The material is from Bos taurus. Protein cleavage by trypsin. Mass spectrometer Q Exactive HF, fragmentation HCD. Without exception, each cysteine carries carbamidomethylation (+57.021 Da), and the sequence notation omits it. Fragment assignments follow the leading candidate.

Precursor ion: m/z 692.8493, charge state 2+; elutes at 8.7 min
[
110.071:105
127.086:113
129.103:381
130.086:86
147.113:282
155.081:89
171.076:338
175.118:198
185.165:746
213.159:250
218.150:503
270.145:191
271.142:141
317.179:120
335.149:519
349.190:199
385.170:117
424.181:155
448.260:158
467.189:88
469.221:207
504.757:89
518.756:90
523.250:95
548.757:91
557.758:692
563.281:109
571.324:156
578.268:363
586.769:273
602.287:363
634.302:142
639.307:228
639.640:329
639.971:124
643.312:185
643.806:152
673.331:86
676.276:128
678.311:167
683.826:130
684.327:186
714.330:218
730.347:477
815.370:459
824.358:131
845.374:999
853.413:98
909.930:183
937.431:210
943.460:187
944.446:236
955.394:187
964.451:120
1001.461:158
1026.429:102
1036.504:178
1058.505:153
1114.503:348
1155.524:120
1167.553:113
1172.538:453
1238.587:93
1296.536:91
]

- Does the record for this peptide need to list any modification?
  No reportable modification.

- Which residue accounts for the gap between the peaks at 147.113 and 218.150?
  The gap comes to 71.037. The residue that fits is alanine (A), residue mass 71.037.

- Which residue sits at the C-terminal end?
  K, that is, lysine.

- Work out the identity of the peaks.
  y1: 147.113
y2: 218.150
y3: 349.190
y4: 448.260
y5: 563.281
y6: 678.311
y7: 815.370
y8: 943.460
y9: 1058.505
y10: 1172.538
y10++: 586.769
y11++: 643.312
b2: 213.159
b8: 937.431
b8++: 469.221
b9: 1036.504
b9++: 518.756
b10: 1167.553
b11: 1238.587
y1-H2O: 129.103
y1-NH3: 130.086
y10-NH3: 1155.524
y10-NH3++: 578.268
y11-H2O++: 634.302
a2: 185.165
precursor-NH3++: 684.327
internal HDDV: 467.189
imm. H: 110.071

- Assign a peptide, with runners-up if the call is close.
  1. VINDKHDDVMAK - 99%

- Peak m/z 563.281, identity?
  The peak at m/z 563.281 is y5: the last 5 residues (DVMAK), charge 1+.

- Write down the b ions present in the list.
  b2, b8, b9, b10 and b11.

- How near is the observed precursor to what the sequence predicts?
  Against the calculated m/z of 692.8481, the error is +1.7 ppm.